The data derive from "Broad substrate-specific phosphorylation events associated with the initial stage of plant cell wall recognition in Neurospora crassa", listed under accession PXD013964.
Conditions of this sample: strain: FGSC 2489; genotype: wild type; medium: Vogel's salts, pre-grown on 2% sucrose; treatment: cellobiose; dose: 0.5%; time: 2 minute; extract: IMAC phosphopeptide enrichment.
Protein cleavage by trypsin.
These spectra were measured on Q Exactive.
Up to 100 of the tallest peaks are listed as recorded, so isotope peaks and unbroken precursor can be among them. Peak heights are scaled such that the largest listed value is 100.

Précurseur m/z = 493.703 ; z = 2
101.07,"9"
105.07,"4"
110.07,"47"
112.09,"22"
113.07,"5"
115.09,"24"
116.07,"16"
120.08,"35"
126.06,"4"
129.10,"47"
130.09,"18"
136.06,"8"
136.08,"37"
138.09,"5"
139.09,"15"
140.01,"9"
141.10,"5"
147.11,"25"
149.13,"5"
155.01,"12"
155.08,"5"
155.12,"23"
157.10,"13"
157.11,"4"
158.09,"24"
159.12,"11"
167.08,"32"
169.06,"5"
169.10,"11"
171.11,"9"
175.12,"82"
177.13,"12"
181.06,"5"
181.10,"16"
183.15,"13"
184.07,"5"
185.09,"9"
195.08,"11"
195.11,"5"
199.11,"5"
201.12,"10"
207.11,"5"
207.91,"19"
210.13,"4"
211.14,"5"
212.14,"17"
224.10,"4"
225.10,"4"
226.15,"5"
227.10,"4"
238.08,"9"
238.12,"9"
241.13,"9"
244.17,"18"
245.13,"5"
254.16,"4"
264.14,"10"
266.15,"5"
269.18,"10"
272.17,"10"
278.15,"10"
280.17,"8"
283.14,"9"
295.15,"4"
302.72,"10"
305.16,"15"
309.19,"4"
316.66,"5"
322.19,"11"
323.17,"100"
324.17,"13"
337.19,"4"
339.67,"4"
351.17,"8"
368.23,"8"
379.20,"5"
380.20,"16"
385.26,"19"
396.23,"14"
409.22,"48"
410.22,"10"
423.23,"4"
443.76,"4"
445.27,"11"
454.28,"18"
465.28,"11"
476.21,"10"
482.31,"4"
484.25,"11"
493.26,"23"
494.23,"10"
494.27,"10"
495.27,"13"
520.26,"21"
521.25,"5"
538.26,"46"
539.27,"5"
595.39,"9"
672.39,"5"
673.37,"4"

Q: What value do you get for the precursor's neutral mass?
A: 985.391 Da, i.e. (m/z − 1.00728) × 2.

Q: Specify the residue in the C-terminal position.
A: Arginine (R).

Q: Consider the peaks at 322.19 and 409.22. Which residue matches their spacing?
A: A gap of 87.03 fits serine (S), residue mass 87.03.

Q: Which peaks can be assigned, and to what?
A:
175.12	y_1 +R
322.19	y_2 +F
409.22	y_3 +S
538.26	y_4 +E
169.06	b_2 +(pyro)-QG
157.11	y_1-H2O
158.09	y_1-NH3
305.16	y_2-NH3
520.26	y_4-H2O
238.08	b_3-H3PO4
351.17	b_4-H3PO4
101.07	imm Q
112.09	imm R-NH3
120.08	imm F
410.22	y_3 isotope
539.27	y_4 isotope

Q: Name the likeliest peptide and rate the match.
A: (pyro)-QGS(ph)LESFR
Match probability: 0.99

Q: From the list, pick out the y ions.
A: y1, y2, y3 and y4.